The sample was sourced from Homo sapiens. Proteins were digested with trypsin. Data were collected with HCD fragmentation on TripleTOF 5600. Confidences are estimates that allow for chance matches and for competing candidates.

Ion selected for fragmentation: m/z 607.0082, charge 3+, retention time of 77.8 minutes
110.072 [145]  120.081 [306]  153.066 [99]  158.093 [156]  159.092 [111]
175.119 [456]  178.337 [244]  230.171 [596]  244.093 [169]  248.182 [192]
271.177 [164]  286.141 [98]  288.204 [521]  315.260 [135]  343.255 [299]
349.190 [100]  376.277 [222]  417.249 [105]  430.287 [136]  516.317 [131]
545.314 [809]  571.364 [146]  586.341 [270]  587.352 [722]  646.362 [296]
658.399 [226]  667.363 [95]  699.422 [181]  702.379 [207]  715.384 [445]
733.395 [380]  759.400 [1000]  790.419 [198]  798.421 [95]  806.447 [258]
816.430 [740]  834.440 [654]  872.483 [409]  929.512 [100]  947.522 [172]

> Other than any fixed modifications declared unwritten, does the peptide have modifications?
Yes, list a TMT 6/10/11-plex tag on the N-terminus.

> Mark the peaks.
175.119: y1+ | 288.204: y2+ | 417.249: y3+ | 516.317: y4+ | 587.352: y5+ | 702.379: y6+ | 759.400: y7+ | 872.483: y8+ | 343.255: b1+ | 430.287: b2+ | 545.314: b3+ | 646.362: b4+ | 733.395: b5+ | 834.440: b6+ | 947.522: b7+ | 158.093: y1-NH3+ | 271.177: y2-NH3+ | 715.384: b5-H2O+ | 816.430: b6-H2O+ | 929.512: b7-H2O+ | 315.260: a1+ | 806.447: a6+ | 244.093: int. GDA | 286.141: int. IGD | 230.171: intact tag

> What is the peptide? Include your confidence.
[TMT6plex]-LSDTSTLIGDAVELR
Match confidence: 0.99

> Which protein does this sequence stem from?
Titin (TTN, Q8WZ42), residues 7484 to 7498.

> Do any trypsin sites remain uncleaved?
No.

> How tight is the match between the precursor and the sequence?
Taking 607.0052 as the calculated m/z, the error equals +5.0 ppm.